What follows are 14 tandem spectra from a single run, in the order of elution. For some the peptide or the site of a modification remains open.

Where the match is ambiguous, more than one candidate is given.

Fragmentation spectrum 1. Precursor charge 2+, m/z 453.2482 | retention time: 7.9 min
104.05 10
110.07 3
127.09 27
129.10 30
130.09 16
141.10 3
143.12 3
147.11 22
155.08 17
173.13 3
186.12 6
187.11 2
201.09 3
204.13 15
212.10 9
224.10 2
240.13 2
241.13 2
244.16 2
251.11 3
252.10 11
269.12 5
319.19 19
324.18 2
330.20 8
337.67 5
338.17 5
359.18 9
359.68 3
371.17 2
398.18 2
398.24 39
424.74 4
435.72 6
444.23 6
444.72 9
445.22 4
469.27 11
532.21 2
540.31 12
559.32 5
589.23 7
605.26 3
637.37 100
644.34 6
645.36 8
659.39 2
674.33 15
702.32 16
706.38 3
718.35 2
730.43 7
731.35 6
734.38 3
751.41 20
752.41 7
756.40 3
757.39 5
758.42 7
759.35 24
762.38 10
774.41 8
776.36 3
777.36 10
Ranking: {"GPNPAAPGPK": "99%"}
PTMs: none; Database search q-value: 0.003; Protein's organism: Methanococcus maripaludis; Order not fixed by the main ion series: P7-G8
Ions assigned: 127.09 a2 | 129.10 y1-H2O | 130.09 y1-NH3 | 147.11 y1 | 155.08 b2 | 212.10 int(PN) | 240.13 int(PAA) | 241.13 a3 | 244.16 y2 | 251.11 b3-H2O | 252.10 b3-NH3 | 269.12 b3 | 319.19 y7++ | 398.24 y4 | 424.74 y9++ | 469.27 y5 | 540.31 y6 | 637.37 y7 | 734.38 y8-NH3 | 751.41 y8

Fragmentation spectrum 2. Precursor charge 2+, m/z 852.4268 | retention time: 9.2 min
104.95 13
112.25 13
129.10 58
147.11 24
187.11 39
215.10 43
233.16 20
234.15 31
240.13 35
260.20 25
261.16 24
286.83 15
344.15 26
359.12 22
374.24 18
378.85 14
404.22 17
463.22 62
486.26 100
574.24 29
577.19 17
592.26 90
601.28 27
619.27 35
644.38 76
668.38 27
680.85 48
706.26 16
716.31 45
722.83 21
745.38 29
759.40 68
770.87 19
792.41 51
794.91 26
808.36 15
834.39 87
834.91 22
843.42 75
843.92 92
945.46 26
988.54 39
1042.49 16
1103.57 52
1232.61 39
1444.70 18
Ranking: {"DVEKEDTKN[Deamidated]GNVNLK": "98%"}
PTMs: deamidation on N9; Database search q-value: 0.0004; Protein's organism: Methanococcus maripaludis; Order not fixed by the main ion series: T7-K8, G10-V12
Ions assigned: 129.10 y1-H2O | 147.11 y1 | 187.11 a2 | 215.10 b2 | 260.20 y2 | 344.15 b3 | 374.24 y3 | 486.26 y9-NH3++ | 601.28 b5 | 644.38 y6 | 680.85 y12++ | 716.31 b6 | 722.83 b13++ | 745.38 y13++ | 759.40 y7 | 770.87 b14-NH3++ | 794.91 y14++ | 843.42 p-H2O++ | 843.92 p-NH3++ | 945.46 b8 | 988.54 y9 | 1103.57 y10 | 1232.61 y11

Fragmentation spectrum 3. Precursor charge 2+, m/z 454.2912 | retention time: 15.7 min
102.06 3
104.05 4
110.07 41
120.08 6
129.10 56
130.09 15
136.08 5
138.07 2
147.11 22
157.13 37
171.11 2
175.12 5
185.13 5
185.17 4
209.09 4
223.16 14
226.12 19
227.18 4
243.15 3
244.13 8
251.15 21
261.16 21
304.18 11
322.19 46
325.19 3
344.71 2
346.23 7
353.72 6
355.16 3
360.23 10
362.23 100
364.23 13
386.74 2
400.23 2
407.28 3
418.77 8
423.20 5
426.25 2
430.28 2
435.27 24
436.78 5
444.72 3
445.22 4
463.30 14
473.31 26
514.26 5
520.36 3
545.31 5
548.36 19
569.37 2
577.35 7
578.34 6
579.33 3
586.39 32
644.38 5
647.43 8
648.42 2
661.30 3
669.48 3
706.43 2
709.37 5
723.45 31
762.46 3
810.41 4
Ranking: {"AIHILVNK": "99%"}
PTMs: none; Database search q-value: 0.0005; Protein's organism: Methanococcus maripaludis; Order not fixed by the main ion series: none
Ions assigned: 110.07 imm(H) | 129.10 y1-H2O | 130.09 y1-NH3 | 147.11 y1 | 157.13 a2 | 185.13 b2 | 223.16 int(IH-CO) | 227.18 int(IL) | 243.15 y2-H2O | 244.13 y2-NH3 | 251.15 int(IH) | 261.16 y2 | 304.18 b3-H2O | 322.19 b3 | 353.72 y6-NH3++ | 360.23 y3 | 362.23 y6++ | 364.23 int(IHI) | 407.28 a4 | 418.77 y7++ | 435.27 b4 | 463.30 int(HILV) | 473.31 y4 | 520.36 a5 | 548.36 b5 | 569.37 y5-NH3 | 586.39 y5 | 647.43 b6 | 706.43 y6-NH3 | 723.45 y6

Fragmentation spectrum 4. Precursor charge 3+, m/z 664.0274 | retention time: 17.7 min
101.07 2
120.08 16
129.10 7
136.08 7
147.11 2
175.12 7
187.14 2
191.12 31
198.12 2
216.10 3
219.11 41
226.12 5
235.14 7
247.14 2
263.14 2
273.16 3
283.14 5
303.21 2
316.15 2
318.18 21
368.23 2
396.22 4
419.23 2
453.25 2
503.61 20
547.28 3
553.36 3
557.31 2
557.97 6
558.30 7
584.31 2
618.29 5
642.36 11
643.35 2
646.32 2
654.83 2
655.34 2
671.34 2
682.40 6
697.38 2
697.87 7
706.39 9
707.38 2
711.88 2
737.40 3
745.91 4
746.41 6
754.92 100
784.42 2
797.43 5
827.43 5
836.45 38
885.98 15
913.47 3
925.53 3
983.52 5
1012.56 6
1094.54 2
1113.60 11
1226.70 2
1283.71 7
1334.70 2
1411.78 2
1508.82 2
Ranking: {"AFVYPQGITSKDEHLKR via the M+1 peak": "99%"}
PTMs: none; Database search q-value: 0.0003; Protein's organism: Methanococcus maripaludis; Order not fixed by the main ion series: A1-F2, H14-L15
Ions assigned: 101.07 imm(Q) | 120.08 imm(F) | 136.08 imm(Y) | 175.12 y1 | 191.12 a2 | 198.12 int(PQ-CO) | 219.11 b2 | 226.12 int(PQ) | 235.14 int(VY-CO) | 247.14 int(FV) | 263.14 int(VY) | 283.14 int(PQG) | 303.21 y2 | 318.18 b3 | 396.22 int(PQGI) | 553.36 y4 | 557.31 y9++ | 557.97 y14+++ | 558.30 y14+++ isotope | 584.31 int(PQGITS) | 642.36 y11++ | 682.40 y5 | 697.38 y12-H2O++ | 697.87 y12-NH3++ | 706.39 y12++ | 745.91 y13-H2O++ | 746.41 y13-NH3++ | 754.92 y13++ | 797.43 y6 | 827.43 y14-H2O++ | 836.45 y14++ | 885.98 y15++ | 925.53 y7 | 1012.56 y8 | 1113.60 y9 | 1226.70 y10 | 1283.71 y11 | 1411.78 y12 | 1508.82 y13

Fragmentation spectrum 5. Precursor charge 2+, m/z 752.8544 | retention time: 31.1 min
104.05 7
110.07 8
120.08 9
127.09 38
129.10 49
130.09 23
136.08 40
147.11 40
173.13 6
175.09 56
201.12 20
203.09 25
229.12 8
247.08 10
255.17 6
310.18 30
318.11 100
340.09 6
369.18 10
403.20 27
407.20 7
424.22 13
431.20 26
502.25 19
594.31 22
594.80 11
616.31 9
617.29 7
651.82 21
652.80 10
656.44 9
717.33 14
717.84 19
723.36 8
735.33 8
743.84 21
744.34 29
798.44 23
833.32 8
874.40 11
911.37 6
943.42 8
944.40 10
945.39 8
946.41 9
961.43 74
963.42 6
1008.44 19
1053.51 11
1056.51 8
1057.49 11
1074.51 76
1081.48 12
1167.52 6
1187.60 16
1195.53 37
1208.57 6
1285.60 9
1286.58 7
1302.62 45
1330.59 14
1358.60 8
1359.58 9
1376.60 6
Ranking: {"AMDILSEEGLNYK, carrying a sodium ion in place of a proton (+21.982 Da) at an undetermined site": "90%"}
Protein's organism: Methanococcus maripaludis
Ions assigned: 104.05 imm(M) | 129.10 y1-H2O | 130.09 y1-NH3 | 136.08 imm(Y) | 147.11 y1 | 173.13 int(LS-CO) | 175.09 a2 | 201.12 int(LS) | 203.09 b2 | 229.12 int(DI) | 247.08 int(MD) | 310.18 y2 | 318.11 b3 | 403.20 a4 | 407.20 y3-NH3 | 424.22 y3 | 431.20 b4 | 594.31 y10++ | 651.82 y11++ | 717.33 y12++ | 717.84 y12++ isotope | 723.36 y6 | 743.84 p-H2O++ | 744.34 p-NH3++ | 874.40 y7 | 911.37 b8 | 943.42 y8-H2O | 944.40 y8-NH3 | 961.43 y8 | 1056.51 y9-H2O | 1057.49 y9-NH3 | 1074.51 y9 | 1081.48 b10 | 1187.60 y10 | 1195.53 b11 | 1285.60 y11-NH3 | 1302.62 y11 | 1330.59 a12 | 1358.60 b12

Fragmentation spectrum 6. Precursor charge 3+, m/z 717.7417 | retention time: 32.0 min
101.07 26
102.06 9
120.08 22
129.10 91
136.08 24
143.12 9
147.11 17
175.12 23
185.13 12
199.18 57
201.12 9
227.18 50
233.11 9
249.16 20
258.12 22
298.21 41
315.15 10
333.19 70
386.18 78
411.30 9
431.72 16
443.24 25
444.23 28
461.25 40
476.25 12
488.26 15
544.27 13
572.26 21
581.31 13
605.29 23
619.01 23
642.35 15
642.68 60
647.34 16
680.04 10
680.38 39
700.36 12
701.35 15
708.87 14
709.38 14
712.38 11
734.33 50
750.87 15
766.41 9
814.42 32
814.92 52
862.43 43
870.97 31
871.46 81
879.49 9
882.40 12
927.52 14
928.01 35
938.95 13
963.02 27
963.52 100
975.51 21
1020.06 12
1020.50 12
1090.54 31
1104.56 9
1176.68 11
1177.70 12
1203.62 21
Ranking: {"LLALLKH[Oxidation]ELEIKEEATER": "70%", "other": "30%"}
Ions assigned: 102.06 imm(E) | 175.12 y1 | 199.18 a2 | 227.18 b2 | 298.21 b3 | 411.30 b4 | 431.72 y7++ | 476.25 y4 | 488.26 y8++ | 544.27 y9-NH3++ | 605.29 y5 | 642.35 y16+++ | 680.04 y17+++ | 734.33 y6 | 814.42 y13++ | 814.92 y13++ isotope | 862.43 y7 | 870.97 y14++ | 927.52 y15++ | 963.02 y16++ | 975.51 y8 | 1104.56 y9

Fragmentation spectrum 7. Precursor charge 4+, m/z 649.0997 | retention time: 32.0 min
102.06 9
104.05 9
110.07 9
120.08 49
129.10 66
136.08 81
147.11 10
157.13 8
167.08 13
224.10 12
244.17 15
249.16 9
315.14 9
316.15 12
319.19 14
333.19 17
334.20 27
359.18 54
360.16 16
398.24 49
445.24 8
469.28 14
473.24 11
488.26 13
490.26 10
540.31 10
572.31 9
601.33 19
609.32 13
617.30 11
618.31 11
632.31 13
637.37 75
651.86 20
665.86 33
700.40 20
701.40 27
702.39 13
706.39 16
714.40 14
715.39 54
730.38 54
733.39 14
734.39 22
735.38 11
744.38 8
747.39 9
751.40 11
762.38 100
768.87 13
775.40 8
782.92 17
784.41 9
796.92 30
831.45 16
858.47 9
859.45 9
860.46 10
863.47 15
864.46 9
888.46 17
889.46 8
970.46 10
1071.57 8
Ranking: {"KMVEEIKPDFIVYIGPN[Ammonia-loss]PAAPGPK": "70%", "other": "30%"}
Ions assigned: 102.06 imm(E) | 104.05 imm(M) | 120.08 imm(F) | 129.10 y1-H2O | 136.08 imm(Y) | 147.11 y1 | 244.17 y2 | 319.19 y7++ | 359.18 y8-NH3++ | 360.16 int(PDF) | 398.24 y4 | 469.28 y5 | 473.24 int(PDFI) | 488.26 b4 | 540.31 y6 | 572.31 int(PDFIV) | 609.32 b10++ | 617.30 b5 | 637.37 y7 | 665.86 b11++ | 702.39 a6 | 706.39 b12-H2O++ | 715.39 b12++ | 730.38 b6 | 734.39 y8 | 796.92 b13++ | 831.45 y9 | 858.47 b7 | 859.45 y17-H2O++ | 888.46 y10

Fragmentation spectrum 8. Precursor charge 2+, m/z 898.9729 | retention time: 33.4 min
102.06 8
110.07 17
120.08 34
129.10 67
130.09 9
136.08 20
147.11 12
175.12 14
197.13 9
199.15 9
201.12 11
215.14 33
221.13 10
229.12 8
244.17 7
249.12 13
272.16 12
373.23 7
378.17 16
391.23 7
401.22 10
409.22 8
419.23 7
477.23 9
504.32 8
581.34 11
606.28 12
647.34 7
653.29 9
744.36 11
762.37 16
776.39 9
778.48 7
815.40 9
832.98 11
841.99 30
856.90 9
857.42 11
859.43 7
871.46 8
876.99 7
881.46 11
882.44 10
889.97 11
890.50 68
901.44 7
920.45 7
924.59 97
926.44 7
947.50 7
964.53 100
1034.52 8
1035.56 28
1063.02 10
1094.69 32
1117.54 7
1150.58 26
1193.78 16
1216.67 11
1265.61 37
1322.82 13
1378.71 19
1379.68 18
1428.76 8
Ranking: {"LGTFLDDAPQN[Ammonia-loss]GPVLTR": "25%", "LGTFLDDAPQ[Ammonia-loss]NGPVLTR": "10%", "other": "65%"}
The doubt is over which residue is modified.
Ions assigned (best match): 120.08 imm(F) | 175.12 y1 | 244.17 a3 | 272.16 b3 | 391.23 a4 | 401.22 b4-H2O | 419.23 b4 | 477.23 int(TFLD) | 647.34 b6 | 744.36 b7-H2O | 762.37 b7 | 815.40 b8-H2O | 889.97 p-H2O++ | 947.50 y9-NH3 | 964.53 y9 | 1035.56 y10 | 1150.58 y11 | 1265.61 y12 | 1378.71 y13

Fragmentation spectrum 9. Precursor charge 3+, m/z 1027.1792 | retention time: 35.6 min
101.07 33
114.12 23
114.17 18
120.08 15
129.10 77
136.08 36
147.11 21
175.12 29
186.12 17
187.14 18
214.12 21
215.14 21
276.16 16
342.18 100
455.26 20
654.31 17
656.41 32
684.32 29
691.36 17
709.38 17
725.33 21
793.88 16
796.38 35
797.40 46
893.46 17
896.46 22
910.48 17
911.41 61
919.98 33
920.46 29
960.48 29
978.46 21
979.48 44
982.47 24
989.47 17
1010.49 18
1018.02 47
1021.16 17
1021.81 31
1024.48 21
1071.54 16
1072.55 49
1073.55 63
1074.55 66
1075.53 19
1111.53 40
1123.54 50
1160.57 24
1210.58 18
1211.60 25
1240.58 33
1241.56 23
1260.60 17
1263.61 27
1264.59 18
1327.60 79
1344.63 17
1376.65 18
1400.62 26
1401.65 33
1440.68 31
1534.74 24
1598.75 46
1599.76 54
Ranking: {"LTLDGAQKFADVAYGKGGYPVELYMDEK via the M+1 peak": "60%", "other": "40%"}
Ions assigned: 101.07 imm(Q) | 120.08 imm(F) | 129.10 y1-H2O | 136.08 imm(Y) | 147.11 y1 | 187.14 a2 | 215.14 b2 | 276.16 y2 | 1018.02 b20-H2O++ | 1021.16 p-NH3+++ | 1123.54 y9 | 1160.57 b11 | 1400.62 y12

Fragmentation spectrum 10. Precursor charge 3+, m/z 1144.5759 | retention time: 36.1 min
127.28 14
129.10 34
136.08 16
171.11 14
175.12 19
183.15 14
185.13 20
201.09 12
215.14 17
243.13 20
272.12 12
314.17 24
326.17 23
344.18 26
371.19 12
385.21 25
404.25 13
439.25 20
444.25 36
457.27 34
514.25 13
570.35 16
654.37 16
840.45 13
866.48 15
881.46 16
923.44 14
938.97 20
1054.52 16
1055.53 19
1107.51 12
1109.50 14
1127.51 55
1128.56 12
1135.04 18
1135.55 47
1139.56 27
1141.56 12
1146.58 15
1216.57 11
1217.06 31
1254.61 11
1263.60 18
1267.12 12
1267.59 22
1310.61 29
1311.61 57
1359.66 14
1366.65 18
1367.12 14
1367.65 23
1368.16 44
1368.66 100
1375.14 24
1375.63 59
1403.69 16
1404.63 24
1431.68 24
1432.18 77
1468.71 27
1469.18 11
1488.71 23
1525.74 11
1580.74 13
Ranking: no peptide assigned

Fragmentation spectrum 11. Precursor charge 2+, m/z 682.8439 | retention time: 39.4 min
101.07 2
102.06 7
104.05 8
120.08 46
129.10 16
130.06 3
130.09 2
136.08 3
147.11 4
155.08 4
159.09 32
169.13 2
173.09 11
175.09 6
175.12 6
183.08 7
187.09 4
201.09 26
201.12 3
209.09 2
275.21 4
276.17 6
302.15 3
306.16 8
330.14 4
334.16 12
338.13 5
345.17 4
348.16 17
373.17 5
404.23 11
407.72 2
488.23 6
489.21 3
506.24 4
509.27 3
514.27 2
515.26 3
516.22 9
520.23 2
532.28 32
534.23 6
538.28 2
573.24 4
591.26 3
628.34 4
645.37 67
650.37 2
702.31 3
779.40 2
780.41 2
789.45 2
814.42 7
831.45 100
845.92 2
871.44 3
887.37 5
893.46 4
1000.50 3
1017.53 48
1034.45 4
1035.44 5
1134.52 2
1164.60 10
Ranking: {"EAFWWLQQTR": "99%"}
PTMs: none; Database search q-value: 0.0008; Protein's organism: Methanococcus maripaludis; Order not fixed by the main ion series: E1-A2
Ions assigned: 101.07 imm(Q) | 102.06 a1 | 120.08 imm(F) | 159.09 imm(W) | 173.09 a2 | 175.12 y1 | 183.08 b2-H2O | 201.09 b2 | 276.17 y2 | 306.16 int(FW-CO) | 330.14 b3-H2O | 334.16 int(FW) | 345.17 int(WW-CO) | 348.16 b3 | 373.17 int(WW) | 404.23 y3 | 407.72 y6-NH3++ | 506.24 a4 | 509.27 y7++ | 514.27 y4-H2O | 515.26 y4-NH3 | 516.22 b4-H2O | 520.23 int(FWW) | 532.28 y4 | 534.23 b4 | 628.34 y5-NH3 | 645.37 y5 | 702.31 b5-H2O | 814.42 y6-NH3 | 831.45 y6 | 1000.50 y7-NH3 | 1017.53 y7 | 1164.60 y8

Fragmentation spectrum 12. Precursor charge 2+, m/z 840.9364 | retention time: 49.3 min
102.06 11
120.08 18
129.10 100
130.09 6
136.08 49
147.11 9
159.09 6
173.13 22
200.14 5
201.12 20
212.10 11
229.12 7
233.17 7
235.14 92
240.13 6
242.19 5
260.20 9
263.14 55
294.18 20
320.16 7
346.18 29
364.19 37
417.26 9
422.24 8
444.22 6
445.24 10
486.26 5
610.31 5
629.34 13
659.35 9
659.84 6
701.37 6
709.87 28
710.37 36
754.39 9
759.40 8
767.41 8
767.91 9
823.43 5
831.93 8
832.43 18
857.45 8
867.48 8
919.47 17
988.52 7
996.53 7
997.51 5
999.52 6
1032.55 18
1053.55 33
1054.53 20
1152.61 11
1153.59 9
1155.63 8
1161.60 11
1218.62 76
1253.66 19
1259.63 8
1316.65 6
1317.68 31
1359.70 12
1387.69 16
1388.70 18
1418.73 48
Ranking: not identified

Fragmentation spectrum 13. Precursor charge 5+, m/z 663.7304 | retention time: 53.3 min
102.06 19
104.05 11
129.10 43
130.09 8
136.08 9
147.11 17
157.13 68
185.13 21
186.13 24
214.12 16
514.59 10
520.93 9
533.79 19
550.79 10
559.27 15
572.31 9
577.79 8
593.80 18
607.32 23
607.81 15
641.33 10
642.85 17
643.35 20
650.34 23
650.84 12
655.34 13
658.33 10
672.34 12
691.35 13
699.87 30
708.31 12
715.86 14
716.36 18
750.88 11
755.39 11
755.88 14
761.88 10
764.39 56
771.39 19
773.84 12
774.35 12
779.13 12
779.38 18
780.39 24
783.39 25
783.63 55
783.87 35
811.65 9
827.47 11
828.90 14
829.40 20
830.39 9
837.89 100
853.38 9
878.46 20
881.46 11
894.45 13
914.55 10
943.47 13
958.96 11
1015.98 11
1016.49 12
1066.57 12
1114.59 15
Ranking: {"ALSEEKRDELLNEIDEMIAYGQDGIALIK with a calcium ion in place of two protons (+37.947 Da) (unlocalised)": "40%", "other": "60%"}
Ions assigned: 102.06 imm(E) | 104.05 imm(M) | 129.10 y1-H2O | 130.09 y1-NH3 | 136.08 imm(Y) | 147.11 y1 | 157.13 a2 | 185.13 b2 | 577.79 b10-NH3++ | 593.80 y11++ | 641.33 y12-H2O++ | 642.85 b11++ | 643.35 b11++ isotope | 650.34 y12++ | 658.33 b6 | 691.35 b12-NH3++ | 699.87 b12++ | 715.86 y13++ | 755.39 b13-H2O++ | 755.88 b13-NH3++ | 764.39 b13++ | 771.39 y14-H2O++ | 780.39 y14++ | 828.90 y15-H2O++ | 829.40 y15-H2O++ isotope | 837.89 y15++ | 878.46 b15++ | 894.45 y16++ | 958.96 y17++ | 1015.98 y18++

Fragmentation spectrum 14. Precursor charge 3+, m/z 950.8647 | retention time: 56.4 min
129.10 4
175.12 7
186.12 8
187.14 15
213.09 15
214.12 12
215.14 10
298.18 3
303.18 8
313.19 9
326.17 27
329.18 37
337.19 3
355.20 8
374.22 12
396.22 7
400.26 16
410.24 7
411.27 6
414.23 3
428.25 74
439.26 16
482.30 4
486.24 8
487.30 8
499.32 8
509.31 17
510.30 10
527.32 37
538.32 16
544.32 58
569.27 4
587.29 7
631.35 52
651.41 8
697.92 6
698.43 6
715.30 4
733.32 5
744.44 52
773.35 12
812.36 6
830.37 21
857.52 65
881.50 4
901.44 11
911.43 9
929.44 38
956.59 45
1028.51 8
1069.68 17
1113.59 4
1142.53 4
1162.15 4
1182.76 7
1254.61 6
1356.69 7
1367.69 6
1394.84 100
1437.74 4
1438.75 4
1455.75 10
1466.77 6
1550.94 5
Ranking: {"TINVVPVSAMTGEGVPDLLVIISGLAQR via the M+1 peak": "99%"}
PTMs: none; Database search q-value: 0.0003; Protein's organism: Methanococcus maripaludis; Order not fixed by the main ion series: T1-I2, P6-A9, M10-T11, G12-E13, P16-D17
Ions assigned: 175.12 y1 | 186.12 int(NV-CO) | 187.14 a2 | 213.09 int(PD) | 214.12 int(NV) | 215.14 b2 | 303.18 y2 | 313.19 int(NVV) | 326.17 int(PDL) | 329.18 b3 | 355.20 int(PVSA) | 374.22 y3 | 400.26 a4 | 410.24 b4-H2O | 428.25 b4 | 439.26 int(PDLL) | 486.24 int(PVSAM) | 487.30 y4 | 499.32 a5 | 509.31 b5-H2O | 527.32 b5 | 538.32 int(PDLLV) | 544.32 y5 | 587.29 int(PVSAMT) | 631.35 y6 | 651.41 int(PDLLVI) | 697.92 y13++ | 698.43 y13++ isotope | 744.44 y7 | 857.52 y8 | 881.50 b9 | 956.59 y9 | 1069.68 y10 | 1113.59 b11 | 1162.15 y23++ | 1182.76 y11 | 1356.69 b14 | 1394.84 y13 | 1437.74 b15-H2O | 1438.75 b15-H2O isotope | 1455.75 b15 | 1550.94 y15

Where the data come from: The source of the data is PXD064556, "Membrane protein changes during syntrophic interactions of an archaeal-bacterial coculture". The study covers Nitratidesulfovibrio vulgaris str. Hildenborough and Methanococcus maripaludis S2. Sample conditions: treatment: monoculture; material: whole cells; medium: CCMA medium, anaerobic, 37 °C; time: stationary phase. Protease for the digest: trypsin. Instrument used: Orbitrap Exploris 480. Fragmentation used: HCD.